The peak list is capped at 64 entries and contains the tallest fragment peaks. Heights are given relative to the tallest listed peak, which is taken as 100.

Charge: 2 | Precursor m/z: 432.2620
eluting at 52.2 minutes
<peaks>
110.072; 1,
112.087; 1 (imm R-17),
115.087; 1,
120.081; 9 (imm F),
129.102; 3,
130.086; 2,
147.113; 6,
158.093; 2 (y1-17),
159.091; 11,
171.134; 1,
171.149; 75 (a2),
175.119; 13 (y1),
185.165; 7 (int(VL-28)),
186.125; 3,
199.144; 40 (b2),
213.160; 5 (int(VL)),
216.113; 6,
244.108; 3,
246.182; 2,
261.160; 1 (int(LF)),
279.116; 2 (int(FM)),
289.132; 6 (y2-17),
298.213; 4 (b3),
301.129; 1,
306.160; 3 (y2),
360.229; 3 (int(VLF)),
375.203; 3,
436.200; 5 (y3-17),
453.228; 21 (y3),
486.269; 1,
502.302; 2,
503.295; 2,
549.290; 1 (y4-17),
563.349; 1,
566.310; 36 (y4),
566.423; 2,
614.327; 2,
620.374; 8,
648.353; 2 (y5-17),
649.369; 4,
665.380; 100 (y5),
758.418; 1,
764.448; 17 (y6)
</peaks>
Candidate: VVVLFMR
Probability: 99%
Mods: none
Molecular formula: C41H70N10O8S
Monoisotopic mass: 862.5099 Da
Error: -0.5 ppm
Matched intensity: 84%
Backbone bonds with an ion: 6 of 6
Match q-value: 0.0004

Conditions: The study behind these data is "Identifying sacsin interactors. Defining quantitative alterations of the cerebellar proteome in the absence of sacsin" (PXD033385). The study covers Homo sapiens and Mus musculus. Conditions of this sample: strain: C57BL/6; material: cerebellum; genotype: Sacs knockout; extract: whole tissue lysate (8 M urea); method: Orbitrap Exploris 480. Proteolytic enzyme: trypsin. Fragmented by HCD.